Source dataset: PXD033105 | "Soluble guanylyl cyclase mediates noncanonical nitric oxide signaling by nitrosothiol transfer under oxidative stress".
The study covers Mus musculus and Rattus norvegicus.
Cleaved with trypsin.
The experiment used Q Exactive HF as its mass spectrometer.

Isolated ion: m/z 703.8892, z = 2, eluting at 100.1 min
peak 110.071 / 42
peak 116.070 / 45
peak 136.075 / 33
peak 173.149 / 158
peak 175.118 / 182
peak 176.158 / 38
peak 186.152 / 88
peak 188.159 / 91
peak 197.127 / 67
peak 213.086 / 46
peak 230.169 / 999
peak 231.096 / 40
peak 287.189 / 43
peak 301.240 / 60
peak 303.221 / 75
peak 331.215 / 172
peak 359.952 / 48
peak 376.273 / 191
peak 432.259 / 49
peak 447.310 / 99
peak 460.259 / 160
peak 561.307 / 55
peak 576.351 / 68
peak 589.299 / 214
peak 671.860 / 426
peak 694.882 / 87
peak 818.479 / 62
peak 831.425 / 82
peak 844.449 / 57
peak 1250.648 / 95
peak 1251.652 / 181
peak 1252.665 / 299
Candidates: {"[TMT6plex]-TEELEEAK[TMT6plex]": 0.99}
Order not shown by the fragments: L4-E5
Matched peaks: intact tag = 230.169, b3 = 589.299, y1 = 376.273, b1 = 331.215, b2 = 460.259, y2 = 447.310, parent-18(2+) = 694.882, b5 = 831.425, a1 = 303.221, y3 = 576.351, y5 = 818.479, a3 = 561.307, a2 = 432.259